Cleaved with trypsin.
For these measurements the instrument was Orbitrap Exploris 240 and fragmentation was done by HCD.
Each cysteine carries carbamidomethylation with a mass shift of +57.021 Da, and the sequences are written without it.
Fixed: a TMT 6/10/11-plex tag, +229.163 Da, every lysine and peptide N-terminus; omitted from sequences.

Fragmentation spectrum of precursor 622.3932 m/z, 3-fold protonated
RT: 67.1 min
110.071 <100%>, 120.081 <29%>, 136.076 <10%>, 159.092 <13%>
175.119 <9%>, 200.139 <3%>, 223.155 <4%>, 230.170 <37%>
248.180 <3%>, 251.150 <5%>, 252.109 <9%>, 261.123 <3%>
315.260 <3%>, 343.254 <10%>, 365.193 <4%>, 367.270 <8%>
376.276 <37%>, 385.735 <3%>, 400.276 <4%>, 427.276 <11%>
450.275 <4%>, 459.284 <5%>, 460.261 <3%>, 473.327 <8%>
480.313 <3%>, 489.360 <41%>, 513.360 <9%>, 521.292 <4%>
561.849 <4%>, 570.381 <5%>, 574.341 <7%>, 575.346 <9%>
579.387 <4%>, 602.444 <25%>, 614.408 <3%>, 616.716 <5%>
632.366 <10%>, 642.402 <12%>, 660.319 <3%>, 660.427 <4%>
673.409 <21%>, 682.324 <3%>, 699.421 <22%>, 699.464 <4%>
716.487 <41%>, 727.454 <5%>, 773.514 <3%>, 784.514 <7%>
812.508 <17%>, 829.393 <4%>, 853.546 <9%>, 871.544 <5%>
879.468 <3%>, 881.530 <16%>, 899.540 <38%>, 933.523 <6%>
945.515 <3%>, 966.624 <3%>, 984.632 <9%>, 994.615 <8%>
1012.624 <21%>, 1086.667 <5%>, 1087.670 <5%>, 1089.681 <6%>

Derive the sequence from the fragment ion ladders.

The precursor's neutral mass is 1864.158 Da, given m/z 622.3932 and charge 3+.

The y series goes from the C-terminus, and its starting value is water plus a proton (19.018):
y1 376.276: +357.258 = K(+229.16)
y2 489.360: +113.084 = L/I
y3 602.444: +113.084 = L/I
y4 716.487: +114.043 = N
y5 853.546: +137.059 = H
y6 966.624: +113.078 = L/I
From the final y ion to the whole peptide (MH+): 898.54 = residues not identified by this step

Series: b; read from: N-terminus; start: a proton (1.007):
b1 343.254: +342.247 = L/I with the terminal +229.16
b2 400.276: +57.022 = G
b3 513.360: +113.084 = L/I
b4 642.402: +129.042 = E
b5 699.421: +57.019 = G
b6 812.508: +113.087 = L/I
b7 899.540: +87.032 = S
b8 1012.624: +113.084 = L/I

The sequence assigned to this spectrum is LGIEGLSLHNILK, and its computed mass is 1864.155 Da. Note that the steps do not separate L from I.

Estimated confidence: high, 99%
Peak labels:
imm H: 110.071
y4+: 716.487
y2+: 489.360
b7+: 899.540
y1+: 376.276
intact tag: 230.170
y3+: 602.444
b5+: 699.421
b8+: 1012.624
b6+: 812.508
b7-H2O+: 881.530
b4+: 642.402
y5++: 427.276
b1+: 343.254
b10++: 632.366
b9++: 575.346
internal HN: 252.109
y5+: 853.546
b3+: 513.360
a8+: 984.632
b8-H2O+: 994.615
a6+: 784.514
internal LH: 251.150
p-NH3+++: 616.716
a7+: 871.544
internal LHN: 365.193
b2+: 400.276
y4-NH3+: 699.464
internal LH-CO: 223.155
a1+: 315.260
y6+: 966.624
a4+: 614.408